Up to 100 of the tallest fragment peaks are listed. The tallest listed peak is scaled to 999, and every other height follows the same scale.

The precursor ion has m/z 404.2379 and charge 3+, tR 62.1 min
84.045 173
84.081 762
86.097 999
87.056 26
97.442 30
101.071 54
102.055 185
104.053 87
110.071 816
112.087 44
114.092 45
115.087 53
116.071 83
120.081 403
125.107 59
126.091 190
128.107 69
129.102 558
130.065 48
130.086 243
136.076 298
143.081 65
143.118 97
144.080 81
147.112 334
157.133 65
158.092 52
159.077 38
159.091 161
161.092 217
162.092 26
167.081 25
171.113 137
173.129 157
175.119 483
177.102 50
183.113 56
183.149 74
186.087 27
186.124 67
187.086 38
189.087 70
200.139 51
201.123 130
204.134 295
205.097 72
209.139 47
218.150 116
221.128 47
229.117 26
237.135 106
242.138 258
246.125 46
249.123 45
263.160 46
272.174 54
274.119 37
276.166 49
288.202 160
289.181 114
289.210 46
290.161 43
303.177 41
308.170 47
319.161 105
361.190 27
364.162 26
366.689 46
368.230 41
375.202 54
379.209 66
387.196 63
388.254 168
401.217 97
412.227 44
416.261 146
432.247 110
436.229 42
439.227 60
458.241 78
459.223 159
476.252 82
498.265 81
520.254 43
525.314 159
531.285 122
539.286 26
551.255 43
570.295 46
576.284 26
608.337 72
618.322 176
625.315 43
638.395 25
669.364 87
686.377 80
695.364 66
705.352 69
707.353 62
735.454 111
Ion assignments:
y1 +K 147.112
y2 +A 218.150
y4 +VA 388.254
y5 +H 525.314
y5++ 263.160
y6 +L 638.395
y7 +P 735.454
y7++ 368.230
b1 +[Acetyl]-K 171.113
b3 +GF 375.202
b4 +T 476.252
b6 +PL 686.377
b7++ +H 412.227
y1-H2O 129.102
y1-NH3 130.086
y2-NH3 201.123
b4-H2O 458.241
b4-NH3 459.223
b6-NH3 669.364
a1 143.118
a2 200.139
int(HVA) 308.170
int(HVAA) 379.209
K-NH3 immonium 84.081
L/I immonium 86.097
H immonium 110.071
F immonium 120.081
First choice: [Acetyl]-KGFTPLHVAAK - 70% or something else - 30%
Precursor neutral mass: 1209.692 Da

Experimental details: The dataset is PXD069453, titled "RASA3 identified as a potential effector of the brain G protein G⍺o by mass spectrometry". The specimen is from Mus musculus. Sample details: material: whole brain lysate immunoprecipitate; treatment: control IgG IP; extract: gel plug in-gel tryptic digest. Proteins were proteolysed with trypsin. What were the spectra measured on? Q Exactive Plus.